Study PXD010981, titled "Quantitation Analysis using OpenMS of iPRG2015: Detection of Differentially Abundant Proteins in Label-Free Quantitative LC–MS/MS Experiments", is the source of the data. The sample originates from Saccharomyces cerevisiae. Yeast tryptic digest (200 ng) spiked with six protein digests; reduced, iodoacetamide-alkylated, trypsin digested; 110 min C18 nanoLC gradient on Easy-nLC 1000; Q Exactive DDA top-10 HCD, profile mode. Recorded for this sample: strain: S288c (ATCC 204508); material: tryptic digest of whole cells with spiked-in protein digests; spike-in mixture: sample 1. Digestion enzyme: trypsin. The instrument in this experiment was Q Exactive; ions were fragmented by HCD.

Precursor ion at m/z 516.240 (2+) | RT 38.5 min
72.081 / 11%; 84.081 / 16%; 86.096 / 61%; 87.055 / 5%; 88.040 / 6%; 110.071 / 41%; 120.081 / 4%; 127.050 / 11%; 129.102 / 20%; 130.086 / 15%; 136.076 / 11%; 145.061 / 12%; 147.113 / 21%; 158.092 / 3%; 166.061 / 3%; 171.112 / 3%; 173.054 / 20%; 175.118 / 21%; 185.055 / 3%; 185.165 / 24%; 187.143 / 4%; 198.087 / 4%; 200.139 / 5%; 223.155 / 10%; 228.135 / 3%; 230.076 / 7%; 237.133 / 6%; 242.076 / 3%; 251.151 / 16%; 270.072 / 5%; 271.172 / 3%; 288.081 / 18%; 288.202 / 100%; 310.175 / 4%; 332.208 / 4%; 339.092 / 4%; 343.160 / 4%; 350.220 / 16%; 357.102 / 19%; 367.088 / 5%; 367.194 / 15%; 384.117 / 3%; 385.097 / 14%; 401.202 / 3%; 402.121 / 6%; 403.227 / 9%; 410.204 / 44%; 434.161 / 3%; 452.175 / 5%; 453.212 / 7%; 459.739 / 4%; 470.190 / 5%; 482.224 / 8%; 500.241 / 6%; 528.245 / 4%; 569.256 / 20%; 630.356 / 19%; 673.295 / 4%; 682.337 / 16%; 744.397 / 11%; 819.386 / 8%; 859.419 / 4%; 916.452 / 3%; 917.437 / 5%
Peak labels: 86.096 [imm. L/I], 87.055 [imm. N], 88.040 [a1], 145.061 [a2], 158.092 [y1-NH3], 173.054 [b2], 175.118 [y1], 200.139 [internal NI-CO], 228.135 [internal NI], 230.076 [internal DN], 270.072 [b3-H2O], 271.172 [y2-NH3], 288.081 [b3], 288.202 [y2], 343.160 [internal DNI], 384.117 [b4-H2O], 385.097 [b4-NH3], 402.121 [b4], 403.227 [y3], 500.241 [y4-NH3], 630.356 [y5], 744.397 [y6], 859.419 [y7], 916.452 [y8]
Top hit: N[Deamidated]GDNINDIR
Confidence in the match: secure, 98%
Mods: deamidation on N1; Chemical formula: C40H66N14O18; Share of listed intensity explained: 45%; Cleavages seen: 7 of 8; Protein: Protein SCP160 (SCP160, P06105); Neutral mass: 1030.465 Da; Order taken from the database: I5-N6